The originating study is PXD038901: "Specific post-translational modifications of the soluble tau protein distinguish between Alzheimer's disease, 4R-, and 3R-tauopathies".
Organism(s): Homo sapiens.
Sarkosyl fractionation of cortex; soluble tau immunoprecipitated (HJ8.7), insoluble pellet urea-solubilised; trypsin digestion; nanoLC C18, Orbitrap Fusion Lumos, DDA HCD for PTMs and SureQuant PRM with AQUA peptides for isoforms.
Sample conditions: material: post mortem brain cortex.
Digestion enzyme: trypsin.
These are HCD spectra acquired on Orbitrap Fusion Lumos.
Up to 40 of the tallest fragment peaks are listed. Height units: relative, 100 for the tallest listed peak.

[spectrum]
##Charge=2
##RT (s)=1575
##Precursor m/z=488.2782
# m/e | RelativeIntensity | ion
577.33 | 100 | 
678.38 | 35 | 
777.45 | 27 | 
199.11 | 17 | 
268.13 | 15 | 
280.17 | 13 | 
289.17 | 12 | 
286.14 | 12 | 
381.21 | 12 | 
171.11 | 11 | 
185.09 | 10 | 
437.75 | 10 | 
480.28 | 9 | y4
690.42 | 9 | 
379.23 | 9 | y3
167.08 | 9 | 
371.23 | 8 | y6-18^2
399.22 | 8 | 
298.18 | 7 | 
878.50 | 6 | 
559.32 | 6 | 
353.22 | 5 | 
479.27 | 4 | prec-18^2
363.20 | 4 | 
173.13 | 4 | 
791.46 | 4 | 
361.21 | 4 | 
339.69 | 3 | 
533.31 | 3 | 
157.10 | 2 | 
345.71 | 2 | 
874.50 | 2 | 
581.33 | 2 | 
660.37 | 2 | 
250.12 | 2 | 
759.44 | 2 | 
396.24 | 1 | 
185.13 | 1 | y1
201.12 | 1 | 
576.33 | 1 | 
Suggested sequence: DTLR(+10)TPPR(+10)
Estimated confidence: 0.45
Alternatives: other [0.55]
Precursor neutral mass: 974.542 Da